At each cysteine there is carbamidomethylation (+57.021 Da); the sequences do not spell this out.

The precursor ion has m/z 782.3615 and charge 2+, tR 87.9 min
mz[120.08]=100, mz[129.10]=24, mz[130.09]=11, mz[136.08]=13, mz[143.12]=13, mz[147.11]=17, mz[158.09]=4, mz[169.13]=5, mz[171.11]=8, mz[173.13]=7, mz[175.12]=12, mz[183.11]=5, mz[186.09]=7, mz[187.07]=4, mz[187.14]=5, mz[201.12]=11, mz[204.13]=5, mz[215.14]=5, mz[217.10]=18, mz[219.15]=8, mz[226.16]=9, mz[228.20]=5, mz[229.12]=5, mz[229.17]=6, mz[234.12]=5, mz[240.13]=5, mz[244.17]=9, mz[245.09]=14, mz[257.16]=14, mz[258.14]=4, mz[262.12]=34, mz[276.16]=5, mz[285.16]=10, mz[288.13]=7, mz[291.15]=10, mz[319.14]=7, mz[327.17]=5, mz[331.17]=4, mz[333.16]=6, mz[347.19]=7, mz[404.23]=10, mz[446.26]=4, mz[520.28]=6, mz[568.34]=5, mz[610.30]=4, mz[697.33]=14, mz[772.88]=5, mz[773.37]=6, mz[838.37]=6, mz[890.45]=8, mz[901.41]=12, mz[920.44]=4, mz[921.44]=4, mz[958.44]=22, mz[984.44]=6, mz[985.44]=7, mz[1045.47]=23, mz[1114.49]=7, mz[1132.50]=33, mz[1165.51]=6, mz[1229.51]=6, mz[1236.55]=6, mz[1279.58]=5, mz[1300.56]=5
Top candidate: LGGGFSSGGFSGGSFSR - 99%
Calculated mass: 1562.7114 Da; Precursor error: -1.9 ppm; Share of listed intensity explained: 46%; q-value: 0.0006; From protein: Keratin, type I cytoskeletal 10 (KRT10, P13645); Specificity: one end was not made by the enzyme
Ions assigned: 175.12 y1, 610.30 y6, 697.33 y7, 901.41 y9, 958.44 y10, 1045.47 y11, 1132.50 y12, 1279.58 y13, 171.11 b2, 285.16 b4, 158.09 y1-17, 1114.49 y12-18, 143.12 a2, 262.12 int GGF, 319.14 int GGGF, 120.08 immonium F

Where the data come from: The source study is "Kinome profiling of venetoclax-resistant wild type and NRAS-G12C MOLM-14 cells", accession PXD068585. The biological material was derived from Homo sapiens. Recorded for this sample: strain: MOLM-14; material: cells; genotype: NRAS G12C; extract: multiplexed kinase inhibitor bead enrichment. Digestion: trypsin. Note that the data were acquired on Q Exactive HF with HCD fragmentation.